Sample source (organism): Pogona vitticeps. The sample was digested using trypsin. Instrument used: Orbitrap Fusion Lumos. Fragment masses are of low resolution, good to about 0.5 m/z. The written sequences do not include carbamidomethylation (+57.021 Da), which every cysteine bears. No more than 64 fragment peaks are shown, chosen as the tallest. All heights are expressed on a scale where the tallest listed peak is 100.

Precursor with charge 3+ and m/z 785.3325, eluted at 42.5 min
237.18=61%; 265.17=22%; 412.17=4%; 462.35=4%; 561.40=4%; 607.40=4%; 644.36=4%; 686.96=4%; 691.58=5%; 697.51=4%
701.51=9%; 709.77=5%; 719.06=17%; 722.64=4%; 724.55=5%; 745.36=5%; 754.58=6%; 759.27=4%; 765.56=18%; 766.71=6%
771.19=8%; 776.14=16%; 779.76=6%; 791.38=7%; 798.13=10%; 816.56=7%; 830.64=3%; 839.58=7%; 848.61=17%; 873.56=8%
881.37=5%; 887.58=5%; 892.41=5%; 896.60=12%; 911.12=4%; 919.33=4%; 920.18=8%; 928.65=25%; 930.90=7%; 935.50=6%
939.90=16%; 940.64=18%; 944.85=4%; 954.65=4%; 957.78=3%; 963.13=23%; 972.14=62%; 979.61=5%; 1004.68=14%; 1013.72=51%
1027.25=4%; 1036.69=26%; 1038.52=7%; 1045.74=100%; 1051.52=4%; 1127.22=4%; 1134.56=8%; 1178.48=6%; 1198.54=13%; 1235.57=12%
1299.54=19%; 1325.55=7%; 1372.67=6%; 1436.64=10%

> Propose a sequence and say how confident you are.
TYFSCTSAHTCTGDGTAM[Oxidation]ITR
Chance of being right: 99%

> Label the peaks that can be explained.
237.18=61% a2; 265.17=22% b2; 412.17=4% b3; 462.35=4% ?; 561.40=4% ?; 607.40=4% y5; 644.36=4% ?; 686.96=4% ?; 691.58=5% ?; 697.51=4% ?
701.51=9% ?; 709.77=5% ?; 719.06=17% y13(2+); 722.64=4% ?; 724.55=5% ?; 745.36=5% ?; 754.58=6% y14(2+); 759.27=4% ?; 765.56=18% y7; 766.71=6% y7+i
771.19=8% ?; 776.14=16% ?; 779.76=6% ?; 791.38=7% ?; 798.13=10% y15(2+); 816.56=7% ?; 830.64=3% ?; 839.58=7% ?; 848.61=17% y16(2+); 873.56=8% ?
881.37=5% ?; 887.58=5% ?; 892.41=5% ?; 896.60=12% ?; 911.12=4% ?; 919.33=4% ?; 920.18=8% ?; 928.65=25% y17(2+); 930.90=7% ?; 935.50=6% ?
939.90=16% ?; 940.64=18% ?; 944.85=4% ?; 954.65=4% ?; 957.78=3% ?; 963.13=23% y18-18(2+); 972.14=62% y18(2+); 979.61=5% ?; 1004.68=14% ?; 1013.72=51% ?
1027.25=4% ?; 1036.69=26% y19-18(2+); 1038.52=7% y10; 1045.74=100% y19(2+); 1051.52=4% ?; 1127.22=4% y20(2+); 1134.56=8% ?; 1178.48=6% ?; 1198.54=13% y11; 1235.57=12% ?
1299.54=19% y12; 1325.55=7% ?; 1372.67=6% ?; 1436.64=10% y13

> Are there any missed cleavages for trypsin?
No.

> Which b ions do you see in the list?
b2 and b3.

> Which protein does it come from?
Succinate dehydrogenase [ubiquinone] flavoprotein subunit, mitochondrial (SDHA, A0A6J0VEE9), residues 259 to 279.

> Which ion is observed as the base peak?
Identity of m/z 1045.74: y19(2+) - the last 19 residues (FSCTSAHTCTGDGTAMITR), charge 2+.